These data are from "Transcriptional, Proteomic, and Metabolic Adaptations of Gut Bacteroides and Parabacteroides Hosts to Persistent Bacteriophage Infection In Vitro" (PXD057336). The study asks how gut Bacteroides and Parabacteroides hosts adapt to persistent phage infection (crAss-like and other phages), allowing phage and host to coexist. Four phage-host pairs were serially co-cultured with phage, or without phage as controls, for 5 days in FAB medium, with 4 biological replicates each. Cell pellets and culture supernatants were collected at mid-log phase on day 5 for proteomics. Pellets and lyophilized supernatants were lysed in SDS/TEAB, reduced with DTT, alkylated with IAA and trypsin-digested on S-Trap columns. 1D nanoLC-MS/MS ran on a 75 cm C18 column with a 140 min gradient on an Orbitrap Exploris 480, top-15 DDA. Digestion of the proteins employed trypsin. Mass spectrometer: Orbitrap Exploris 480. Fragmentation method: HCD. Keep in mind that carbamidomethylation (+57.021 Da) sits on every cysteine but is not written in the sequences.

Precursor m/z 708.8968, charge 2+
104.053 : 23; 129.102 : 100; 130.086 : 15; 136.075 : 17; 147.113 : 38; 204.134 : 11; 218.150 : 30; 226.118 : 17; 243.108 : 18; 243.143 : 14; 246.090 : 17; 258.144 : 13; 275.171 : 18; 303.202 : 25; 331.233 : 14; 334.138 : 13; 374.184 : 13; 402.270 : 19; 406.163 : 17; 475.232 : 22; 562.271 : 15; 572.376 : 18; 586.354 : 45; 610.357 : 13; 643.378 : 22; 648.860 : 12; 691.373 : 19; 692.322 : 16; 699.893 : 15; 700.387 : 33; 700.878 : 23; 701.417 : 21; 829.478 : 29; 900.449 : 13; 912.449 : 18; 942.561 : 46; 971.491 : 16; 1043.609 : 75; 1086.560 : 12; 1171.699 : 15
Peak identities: 147.113 = y1 +K; 218.150 = y2 +A; 331.233 = y3 +L; 402.270 = y4 +A; 572.376 = y6 +GI; 701.417 = y7 +E; 829.478 = y8 +Q; 942.561 = y9 +L; 1043.609 = y10 +T; 1171.699 = y11 +K; 586.354 = y11^2+; 643.378 = y12^2+ +N; 246.090 = b2 +MN; 374.184 = b3 +K; 475.232 = b4 +T; 1086.560 = b10; 129.102 = y1-18; 130.086 = y1-17; 699.893 = parent-18^2+; 700.387 = parent-17^2+; 243.143 = NK internal; 104.053 = imm. M
Top hit: MNKTLQEGIALAK, 99%
Calculated monoisotopic mass: 1415.7806 Da; Bonds covered: 11 of 12; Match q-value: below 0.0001; Stretches of unproven order: G8-I9